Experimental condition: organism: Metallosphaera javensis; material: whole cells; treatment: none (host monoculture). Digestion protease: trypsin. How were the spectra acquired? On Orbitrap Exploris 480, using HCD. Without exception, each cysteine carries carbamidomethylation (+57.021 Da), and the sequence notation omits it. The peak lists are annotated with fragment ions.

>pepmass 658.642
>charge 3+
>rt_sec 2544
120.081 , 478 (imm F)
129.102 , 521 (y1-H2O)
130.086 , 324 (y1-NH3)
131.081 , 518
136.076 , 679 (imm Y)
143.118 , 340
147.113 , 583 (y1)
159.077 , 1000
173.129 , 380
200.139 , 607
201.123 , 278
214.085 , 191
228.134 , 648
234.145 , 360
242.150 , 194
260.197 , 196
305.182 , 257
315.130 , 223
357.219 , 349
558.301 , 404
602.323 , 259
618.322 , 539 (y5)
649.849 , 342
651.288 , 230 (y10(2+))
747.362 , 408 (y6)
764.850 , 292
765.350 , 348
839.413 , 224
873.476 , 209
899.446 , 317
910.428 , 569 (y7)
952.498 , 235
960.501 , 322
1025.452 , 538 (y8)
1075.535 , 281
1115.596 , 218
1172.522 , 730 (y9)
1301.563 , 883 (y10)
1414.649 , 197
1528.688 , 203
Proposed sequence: TASSINVEFDYEGEREK (prob. 90%)
Explained intensity: 41% | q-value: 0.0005